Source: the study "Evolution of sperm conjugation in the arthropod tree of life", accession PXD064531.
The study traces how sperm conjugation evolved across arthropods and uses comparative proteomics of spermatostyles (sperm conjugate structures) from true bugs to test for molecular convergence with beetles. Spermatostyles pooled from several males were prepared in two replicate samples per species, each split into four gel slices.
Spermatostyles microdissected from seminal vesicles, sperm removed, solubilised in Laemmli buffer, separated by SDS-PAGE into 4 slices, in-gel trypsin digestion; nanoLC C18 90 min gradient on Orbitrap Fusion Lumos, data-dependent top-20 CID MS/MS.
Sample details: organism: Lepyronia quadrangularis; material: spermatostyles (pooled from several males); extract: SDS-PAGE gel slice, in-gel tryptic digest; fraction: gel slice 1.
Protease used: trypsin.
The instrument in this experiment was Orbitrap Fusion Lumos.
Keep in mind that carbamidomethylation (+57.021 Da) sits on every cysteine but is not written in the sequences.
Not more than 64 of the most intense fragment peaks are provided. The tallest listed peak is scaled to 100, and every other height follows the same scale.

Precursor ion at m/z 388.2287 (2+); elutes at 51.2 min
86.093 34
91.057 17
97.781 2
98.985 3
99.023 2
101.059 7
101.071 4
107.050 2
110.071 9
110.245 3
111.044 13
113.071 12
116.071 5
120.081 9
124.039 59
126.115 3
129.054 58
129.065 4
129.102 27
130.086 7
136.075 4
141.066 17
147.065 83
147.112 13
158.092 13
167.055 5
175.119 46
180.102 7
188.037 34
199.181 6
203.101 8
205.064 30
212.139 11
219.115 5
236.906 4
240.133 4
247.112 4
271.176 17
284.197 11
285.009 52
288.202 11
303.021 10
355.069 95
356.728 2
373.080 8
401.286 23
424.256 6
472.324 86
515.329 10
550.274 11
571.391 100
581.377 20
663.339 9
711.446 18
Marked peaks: y1 (175.119), y2 (288.202), y3 (401.286), y4 (472.324), y5 (571.391), b2 (205.064), y1-NH3 (158.092), y2-NH3 (271.176), b2-CH4SO (141.066), b3-CH4SO (240.133), b5-CH4SO (424.256), internal-VAL (284.197)
Leading candidate: GM[+15.9949]VALLR (0.99)
Mods: oxidation on M2
Chemical formula: C33H62N10O9S
Mass error: +0.8 ppm
Intensity explained: 34%
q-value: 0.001